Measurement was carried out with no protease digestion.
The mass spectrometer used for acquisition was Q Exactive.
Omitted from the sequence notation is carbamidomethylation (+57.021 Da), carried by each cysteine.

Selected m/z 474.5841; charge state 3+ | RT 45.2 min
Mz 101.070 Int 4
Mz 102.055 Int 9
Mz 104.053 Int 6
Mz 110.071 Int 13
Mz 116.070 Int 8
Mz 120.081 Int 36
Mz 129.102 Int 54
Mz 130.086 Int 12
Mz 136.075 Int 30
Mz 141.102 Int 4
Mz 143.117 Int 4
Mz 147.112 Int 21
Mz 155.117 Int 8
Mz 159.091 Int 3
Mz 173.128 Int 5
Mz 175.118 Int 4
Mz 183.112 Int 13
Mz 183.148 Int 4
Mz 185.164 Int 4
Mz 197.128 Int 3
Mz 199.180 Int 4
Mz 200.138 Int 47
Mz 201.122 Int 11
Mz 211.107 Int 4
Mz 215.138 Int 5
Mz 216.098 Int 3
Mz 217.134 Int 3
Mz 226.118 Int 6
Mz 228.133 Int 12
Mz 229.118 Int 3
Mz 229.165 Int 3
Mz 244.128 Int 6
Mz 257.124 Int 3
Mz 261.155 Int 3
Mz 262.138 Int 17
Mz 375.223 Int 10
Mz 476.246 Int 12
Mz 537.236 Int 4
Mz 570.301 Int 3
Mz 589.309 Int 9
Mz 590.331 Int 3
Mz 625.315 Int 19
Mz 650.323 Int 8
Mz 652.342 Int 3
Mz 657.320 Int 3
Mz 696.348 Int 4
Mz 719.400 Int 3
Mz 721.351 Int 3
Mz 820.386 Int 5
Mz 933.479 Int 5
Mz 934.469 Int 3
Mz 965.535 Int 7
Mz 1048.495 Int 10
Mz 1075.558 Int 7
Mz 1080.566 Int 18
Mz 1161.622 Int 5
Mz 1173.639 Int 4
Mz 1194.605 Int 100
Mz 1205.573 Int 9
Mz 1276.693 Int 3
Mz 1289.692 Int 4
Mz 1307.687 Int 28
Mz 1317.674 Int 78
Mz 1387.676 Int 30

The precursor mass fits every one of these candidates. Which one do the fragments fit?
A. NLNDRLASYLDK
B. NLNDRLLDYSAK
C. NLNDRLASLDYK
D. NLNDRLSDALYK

Answer: A, NLNDRLASYLDK. A count of matched b and y ions gives 10 for A, 7 for B, 8 for C and 7 for D.

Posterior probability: 99%
Explained peaks:
129.102	y1-H2O
130.086	y1-NH3
136.075	Imm-Y
147.112	y1
200.138	a2
201.122	internal LD-CO
211.107	b2-NH3
228.133	b2
229.118	internal LD
244.128	y2-H2O
262.138	y2
375.223	y3
625.315	y5
696.348	y6
965.535	y8
1080.566	y9
1194.605	y10
1289.692	y11-H2O
1307.687	y11